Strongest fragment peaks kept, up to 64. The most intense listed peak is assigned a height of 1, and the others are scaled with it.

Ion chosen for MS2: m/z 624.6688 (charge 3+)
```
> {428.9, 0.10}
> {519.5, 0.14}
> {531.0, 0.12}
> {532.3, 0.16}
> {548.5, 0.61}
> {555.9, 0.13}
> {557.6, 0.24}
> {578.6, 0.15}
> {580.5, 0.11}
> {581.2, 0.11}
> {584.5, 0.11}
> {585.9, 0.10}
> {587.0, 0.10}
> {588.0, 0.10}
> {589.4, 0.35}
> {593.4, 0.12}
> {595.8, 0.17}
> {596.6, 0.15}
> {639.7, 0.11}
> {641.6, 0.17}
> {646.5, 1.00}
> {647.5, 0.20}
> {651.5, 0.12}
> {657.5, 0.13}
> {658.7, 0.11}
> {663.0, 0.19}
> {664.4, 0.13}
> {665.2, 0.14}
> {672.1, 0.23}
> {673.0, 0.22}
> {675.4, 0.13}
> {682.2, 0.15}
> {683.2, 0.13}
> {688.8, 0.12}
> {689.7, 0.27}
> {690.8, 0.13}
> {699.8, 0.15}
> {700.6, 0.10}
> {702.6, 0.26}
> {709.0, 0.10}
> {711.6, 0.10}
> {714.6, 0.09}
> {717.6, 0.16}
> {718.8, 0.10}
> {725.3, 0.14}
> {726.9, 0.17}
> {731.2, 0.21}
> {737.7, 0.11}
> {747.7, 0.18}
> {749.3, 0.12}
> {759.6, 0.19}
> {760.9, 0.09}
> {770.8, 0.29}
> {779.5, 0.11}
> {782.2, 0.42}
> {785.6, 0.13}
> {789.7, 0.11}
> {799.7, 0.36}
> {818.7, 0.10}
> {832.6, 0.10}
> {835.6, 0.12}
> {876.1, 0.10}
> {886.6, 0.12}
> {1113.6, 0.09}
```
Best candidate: MNAGETIPVTVLGGSLGAGK
Conf.: 90%
Mods: none | Formula: C80H138N22O27S | Monoisotopic mass: 1870.9822 Da | Error: +1.2 ppm | Matched intensity: 30% | Cleavages seen: 6 of 19 | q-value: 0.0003 | Observed mass: 1870.985 Da
Interpreted peaks: 548.5: b11-18^2 | 557.6: b11^2 | 578.6: y13^2 | 589.4: y7 | 646.5: y8 | 647.5: y8 M+1 | 714.6: b15^2 | 759.6: y9 | 799.7: b17^2 | 1113.6: b11

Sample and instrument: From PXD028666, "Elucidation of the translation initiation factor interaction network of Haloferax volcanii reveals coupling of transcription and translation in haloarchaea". The biological source of the sample is Haloferax volcanii. Recorded for this sample: material: cytoplasmic extract, nickel affinity eluate; extract: His6-tag co-affinity isolation, tryptic digest. Protease used: trypsin. Spectra were recorded on LTQ Orbitrap Velos using CID fragmentation. Fragments were measured at unit resolution, so match them within 0.5 m/z.